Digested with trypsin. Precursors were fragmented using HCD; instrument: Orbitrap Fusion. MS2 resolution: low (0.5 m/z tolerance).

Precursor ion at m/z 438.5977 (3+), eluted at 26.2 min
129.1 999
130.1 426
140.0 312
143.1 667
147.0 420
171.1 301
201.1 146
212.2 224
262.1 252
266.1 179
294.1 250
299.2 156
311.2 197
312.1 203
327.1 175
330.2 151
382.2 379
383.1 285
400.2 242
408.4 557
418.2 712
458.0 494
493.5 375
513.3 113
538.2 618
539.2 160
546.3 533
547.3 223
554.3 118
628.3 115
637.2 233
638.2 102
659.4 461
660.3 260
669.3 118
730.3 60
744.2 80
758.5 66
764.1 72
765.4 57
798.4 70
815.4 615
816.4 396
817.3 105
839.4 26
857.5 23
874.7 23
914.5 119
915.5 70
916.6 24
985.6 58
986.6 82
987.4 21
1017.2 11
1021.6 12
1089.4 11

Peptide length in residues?
13 residues.

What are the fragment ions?
147.0: y1 +K, 262.1: y2 +D, 418.2: y4 +GV, 546.3: y5 +K, 659.4: y6 +I, 330.2: y6^2+, 758.5: y7 +V, 815.4: y8 +G, 408.4: y8^2+, 914.5: y9 +V, 458.0: y9^2+, 985.6: y10 +A, 493.5: y10^2+, 400.2: b4, 129.1: y1-18, 798.4: y8-17, 212.2: b2-18, 311.2: b3-18, 312.1: b3-17, 382.2: b4-18, 538.2: b6-18, 539.2: b6-18 13C, 547.3: y5 13C, 660.3: y6 13C, 816.4: y8 13C, 915.5: y9 13C

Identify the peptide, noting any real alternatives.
{"QTVAVGVIKGVDK": 0.99}

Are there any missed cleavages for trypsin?
The missed-cleavage count is 1, with no cut after K9.